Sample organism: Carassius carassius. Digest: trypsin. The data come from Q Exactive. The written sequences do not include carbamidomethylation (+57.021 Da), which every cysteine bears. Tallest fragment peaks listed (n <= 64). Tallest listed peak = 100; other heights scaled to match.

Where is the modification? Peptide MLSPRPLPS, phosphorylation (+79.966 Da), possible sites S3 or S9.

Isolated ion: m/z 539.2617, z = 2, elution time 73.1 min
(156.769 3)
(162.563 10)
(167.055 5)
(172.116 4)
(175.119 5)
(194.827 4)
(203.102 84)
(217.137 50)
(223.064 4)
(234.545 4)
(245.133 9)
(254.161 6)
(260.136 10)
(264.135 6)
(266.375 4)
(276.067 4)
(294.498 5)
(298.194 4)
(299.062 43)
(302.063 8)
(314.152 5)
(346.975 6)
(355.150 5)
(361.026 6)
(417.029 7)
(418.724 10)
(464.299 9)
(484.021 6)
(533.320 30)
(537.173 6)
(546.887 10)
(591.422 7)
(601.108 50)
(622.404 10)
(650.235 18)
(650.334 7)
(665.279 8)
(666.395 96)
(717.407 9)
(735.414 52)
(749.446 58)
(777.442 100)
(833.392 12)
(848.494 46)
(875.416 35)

Take y2 at 203.102, y6 at 666.395 and b7 at 875.416: this evidence fits S3 and not S9. The site of modification is S3; the peptide is MLS(+79.97)PRPLPS.

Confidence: firm, 99%
Fragment annotation:
y2	203.102
a2	217.137
b2	245.133
internal-PR	254.161
b3-98	314.152
internal-PRPL	464.299
b5	665.279
y6	666.395
y7-98	735.414
b7-98	777.442
y7	833.392
y8-98	848.494
b7	875.416